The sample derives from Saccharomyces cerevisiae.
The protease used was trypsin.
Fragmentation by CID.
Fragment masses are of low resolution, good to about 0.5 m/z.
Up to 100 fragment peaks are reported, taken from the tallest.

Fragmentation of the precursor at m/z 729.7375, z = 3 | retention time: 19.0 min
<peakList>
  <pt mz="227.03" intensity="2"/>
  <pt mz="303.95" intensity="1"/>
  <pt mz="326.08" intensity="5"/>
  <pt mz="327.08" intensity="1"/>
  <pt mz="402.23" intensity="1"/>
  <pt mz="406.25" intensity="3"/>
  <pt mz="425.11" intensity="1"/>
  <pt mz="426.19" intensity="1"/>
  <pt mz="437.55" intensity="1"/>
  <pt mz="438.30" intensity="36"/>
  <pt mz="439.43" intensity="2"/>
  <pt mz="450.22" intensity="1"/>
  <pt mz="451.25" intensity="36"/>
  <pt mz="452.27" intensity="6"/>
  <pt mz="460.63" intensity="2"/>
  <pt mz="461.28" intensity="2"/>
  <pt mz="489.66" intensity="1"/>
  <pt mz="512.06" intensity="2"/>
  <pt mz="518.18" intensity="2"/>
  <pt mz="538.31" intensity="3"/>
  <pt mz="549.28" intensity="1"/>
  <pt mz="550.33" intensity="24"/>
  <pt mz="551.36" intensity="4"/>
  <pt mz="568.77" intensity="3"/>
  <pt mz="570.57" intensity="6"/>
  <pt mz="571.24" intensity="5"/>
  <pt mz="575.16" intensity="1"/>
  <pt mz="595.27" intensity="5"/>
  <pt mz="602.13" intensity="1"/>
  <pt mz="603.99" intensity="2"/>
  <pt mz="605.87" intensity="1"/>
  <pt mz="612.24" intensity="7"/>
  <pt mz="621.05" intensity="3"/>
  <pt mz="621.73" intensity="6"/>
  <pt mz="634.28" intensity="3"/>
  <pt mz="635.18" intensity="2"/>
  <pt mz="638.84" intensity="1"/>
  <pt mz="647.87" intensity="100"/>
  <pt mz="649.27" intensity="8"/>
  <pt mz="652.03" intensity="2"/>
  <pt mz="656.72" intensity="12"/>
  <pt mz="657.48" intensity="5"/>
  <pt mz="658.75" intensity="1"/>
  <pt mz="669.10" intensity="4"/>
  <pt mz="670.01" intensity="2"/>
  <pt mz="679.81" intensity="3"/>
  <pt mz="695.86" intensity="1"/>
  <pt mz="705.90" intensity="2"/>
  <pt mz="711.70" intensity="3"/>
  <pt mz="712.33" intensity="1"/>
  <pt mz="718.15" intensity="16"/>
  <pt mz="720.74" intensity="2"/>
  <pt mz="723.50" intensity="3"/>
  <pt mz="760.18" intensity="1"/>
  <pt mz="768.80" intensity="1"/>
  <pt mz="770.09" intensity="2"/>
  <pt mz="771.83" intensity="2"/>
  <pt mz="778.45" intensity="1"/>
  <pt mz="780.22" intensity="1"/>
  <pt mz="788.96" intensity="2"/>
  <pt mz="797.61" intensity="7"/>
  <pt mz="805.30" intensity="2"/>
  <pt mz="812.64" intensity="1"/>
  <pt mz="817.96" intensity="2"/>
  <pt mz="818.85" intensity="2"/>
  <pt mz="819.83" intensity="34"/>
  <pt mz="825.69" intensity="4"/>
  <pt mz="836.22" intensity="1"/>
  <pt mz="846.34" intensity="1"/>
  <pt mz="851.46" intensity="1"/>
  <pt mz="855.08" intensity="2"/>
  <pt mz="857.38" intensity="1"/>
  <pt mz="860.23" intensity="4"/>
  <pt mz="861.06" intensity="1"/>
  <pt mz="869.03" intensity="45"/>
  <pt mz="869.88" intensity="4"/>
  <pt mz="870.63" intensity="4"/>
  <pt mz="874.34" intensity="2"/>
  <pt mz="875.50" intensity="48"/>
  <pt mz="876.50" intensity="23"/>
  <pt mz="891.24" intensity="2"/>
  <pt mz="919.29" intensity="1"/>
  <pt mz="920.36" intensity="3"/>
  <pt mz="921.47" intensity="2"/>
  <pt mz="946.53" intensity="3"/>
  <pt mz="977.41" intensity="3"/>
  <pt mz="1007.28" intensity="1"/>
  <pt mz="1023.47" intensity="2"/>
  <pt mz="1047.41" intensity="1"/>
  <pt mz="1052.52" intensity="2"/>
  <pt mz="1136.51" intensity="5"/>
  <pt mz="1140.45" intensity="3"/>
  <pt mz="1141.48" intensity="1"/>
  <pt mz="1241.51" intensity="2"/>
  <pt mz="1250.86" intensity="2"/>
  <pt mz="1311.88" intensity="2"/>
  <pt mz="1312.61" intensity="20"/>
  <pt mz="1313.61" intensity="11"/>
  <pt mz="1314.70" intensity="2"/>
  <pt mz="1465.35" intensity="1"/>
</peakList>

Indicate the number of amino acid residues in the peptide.
15 amino acid residues.

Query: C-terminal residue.
It is lysine (K).

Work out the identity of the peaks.
y1 = 451.25, y2 = 550.33, y3 = 649.27, y5 = 875.50, y5^2 = 438.30, y6 = 946.53, y9^2 = 634.28, b1 = 406.25, b6 = 920.36, b7 = 977.41, b8 = 1140.45, b9 = 1241.51, b10 = 1312.61, b10^2 = 656.72, b13^2 = 819.83, b14^2 = 869.03, b9-H2O^2 = 612.24, b10-H2O^2 = 647.87, y1 13C = 452.27, y2 13C = 551.36, y5 13C = 876.50, b6 13C = 921.47, b8 13C = 1141.48, b10 13C = 1313.61

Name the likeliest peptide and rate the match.
1. [+304.2054]-TPC[+57.0215]GTVGYTAPEVVK[+304.2054] - 0.99

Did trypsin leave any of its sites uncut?
No missed sites.

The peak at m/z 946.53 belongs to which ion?
The peak at m/z 946.53 is assigned to y6, which represents the last 6 residues (APEVVK), charge 1+.